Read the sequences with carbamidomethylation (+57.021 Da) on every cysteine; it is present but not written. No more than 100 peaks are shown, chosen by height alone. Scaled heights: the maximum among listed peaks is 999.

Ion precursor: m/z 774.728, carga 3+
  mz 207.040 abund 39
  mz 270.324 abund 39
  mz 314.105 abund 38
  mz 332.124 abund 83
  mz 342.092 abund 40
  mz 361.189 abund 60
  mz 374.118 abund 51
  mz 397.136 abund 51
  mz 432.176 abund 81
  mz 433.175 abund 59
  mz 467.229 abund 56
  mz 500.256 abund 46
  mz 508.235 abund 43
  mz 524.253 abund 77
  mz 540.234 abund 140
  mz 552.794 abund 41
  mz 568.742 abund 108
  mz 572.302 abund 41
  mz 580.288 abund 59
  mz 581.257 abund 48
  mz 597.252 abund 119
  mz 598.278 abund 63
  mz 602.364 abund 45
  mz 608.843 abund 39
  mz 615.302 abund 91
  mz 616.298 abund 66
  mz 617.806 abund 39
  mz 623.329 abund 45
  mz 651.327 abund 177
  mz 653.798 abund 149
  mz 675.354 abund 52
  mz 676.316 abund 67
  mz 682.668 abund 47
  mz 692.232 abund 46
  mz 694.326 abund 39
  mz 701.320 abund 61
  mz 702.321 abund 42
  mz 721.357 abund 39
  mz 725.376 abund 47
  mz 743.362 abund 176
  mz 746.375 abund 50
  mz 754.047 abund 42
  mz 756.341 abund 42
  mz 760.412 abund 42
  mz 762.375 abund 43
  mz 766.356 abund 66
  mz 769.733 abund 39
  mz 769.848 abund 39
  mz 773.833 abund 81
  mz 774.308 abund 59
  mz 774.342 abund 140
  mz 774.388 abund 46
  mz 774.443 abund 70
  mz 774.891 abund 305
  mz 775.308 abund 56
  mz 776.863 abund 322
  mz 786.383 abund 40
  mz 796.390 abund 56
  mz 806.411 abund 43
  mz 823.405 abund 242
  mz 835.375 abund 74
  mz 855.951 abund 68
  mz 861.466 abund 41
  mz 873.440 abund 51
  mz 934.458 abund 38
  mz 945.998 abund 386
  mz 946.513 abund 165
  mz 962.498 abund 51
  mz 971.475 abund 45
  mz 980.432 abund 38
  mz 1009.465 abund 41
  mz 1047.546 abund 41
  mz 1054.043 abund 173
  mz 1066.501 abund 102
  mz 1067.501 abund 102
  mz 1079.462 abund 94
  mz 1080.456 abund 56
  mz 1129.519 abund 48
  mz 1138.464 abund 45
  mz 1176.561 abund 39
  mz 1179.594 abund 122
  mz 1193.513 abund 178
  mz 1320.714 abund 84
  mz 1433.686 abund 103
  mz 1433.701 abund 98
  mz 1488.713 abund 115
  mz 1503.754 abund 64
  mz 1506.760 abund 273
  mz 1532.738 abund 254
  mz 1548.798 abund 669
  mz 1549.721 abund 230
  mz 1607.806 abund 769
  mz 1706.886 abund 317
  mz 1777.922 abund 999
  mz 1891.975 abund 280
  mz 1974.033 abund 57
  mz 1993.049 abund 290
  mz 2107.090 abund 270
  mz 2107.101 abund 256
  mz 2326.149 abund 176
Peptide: TNDTLAVTGEAFSRQESGVALR
Assignment confidence: strong, 90%
PTMs: none
Protein: L-cystine-binding protein TcyJ (tcyJ, P0AEM9)
Precursor neutral mass: 2321.162 Da
Peaks accounted for: 1777.922: y17 | 1607.806: y15 | 945.998: y18^2 | 1706.886: y16 | 1506.760: y14 | 2107.090: y20 | 1054.043: y20^2 | 1320.714: y12 | 432.176: b4 | 616.298: b6 | 598.278: b6-18 | 1974.033: y19-18 | 796.390: b15^2 | 873.440: b9 | 725.376: y13^2 | 602.364: y6 | 1009.465: b20-17^2 | 314.105: b3-17
Looks chimeric with: QGNALGWATAGGSGFR/2 at m/z 775.38, with 580.288: y6 | 651.327: y7 | 823.405: y9 | 1179.594: y12

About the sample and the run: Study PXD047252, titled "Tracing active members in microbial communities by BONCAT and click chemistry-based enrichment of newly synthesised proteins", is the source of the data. The study covers Saccharomyces cerevisiae and Escherichia coli str. K-12 substr. W3110. Digestion of the proteins employed trypsin. Data acquired on Bruker Daltonics timsTOF series.